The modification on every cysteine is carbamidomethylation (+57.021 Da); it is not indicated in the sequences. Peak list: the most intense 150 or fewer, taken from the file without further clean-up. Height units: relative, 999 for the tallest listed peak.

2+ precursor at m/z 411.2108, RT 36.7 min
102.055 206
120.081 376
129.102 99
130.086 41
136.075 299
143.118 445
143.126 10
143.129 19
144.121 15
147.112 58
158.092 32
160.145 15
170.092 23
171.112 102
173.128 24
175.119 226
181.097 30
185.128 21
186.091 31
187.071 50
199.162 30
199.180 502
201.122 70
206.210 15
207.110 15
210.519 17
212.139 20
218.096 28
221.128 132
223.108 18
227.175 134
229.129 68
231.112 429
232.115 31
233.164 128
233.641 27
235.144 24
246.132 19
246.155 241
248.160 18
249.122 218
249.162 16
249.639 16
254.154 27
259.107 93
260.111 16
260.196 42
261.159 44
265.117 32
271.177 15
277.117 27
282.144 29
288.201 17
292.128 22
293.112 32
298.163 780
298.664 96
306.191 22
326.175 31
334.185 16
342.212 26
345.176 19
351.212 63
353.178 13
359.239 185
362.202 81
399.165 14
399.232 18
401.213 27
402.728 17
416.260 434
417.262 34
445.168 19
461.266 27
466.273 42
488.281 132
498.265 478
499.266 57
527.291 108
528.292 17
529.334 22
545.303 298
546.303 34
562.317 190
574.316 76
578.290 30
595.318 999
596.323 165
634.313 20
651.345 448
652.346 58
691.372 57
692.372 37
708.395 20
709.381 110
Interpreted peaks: a1 at 102.055, immonium F at 120.081, y1-17 at 158.092, y1 at 175.119, y2-17 at 229.129, y2 at 246.155, a2 at 249.122, b2-18 at 259.107, b2-18 iso1 at 260.111, b2 at 277.117, y3-17 at 342.212, y3 at 359.239, y4-17 at 399.232, y4 at 416.260, y4 iso1 at 417.262, b4-18 at 445.168, y5-18 at 527.291, y5-18 iso1 at 528.292, y5 at 545.303, y5 iso1 at 546.303
Candidate: EFEGIAR
Probability: 99%
PTMs: none | Chemical formula: C36H56N10O12 | Precursor error: -1.1 ppm | Backbone bonds with an ion: 5 of 6 | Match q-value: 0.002 | Order taken from the database: E1-F2

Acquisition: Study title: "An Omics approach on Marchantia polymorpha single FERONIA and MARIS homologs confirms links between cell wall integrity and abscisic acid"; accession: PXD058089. The biological material was derived from Marchantia polymorpha. Recorded for this sample: run type: fraction series; material: thallus with rhizoids; pooled conditions: Tak-1, Tak-2, Mpfer-1, Mpmri-1; extract: strong cation exchange fractionation; fraction: SCX fraction 5. Cleaved with trypsin. Acquisition details: instrument Q Exactive Plus, fragmentation HCD.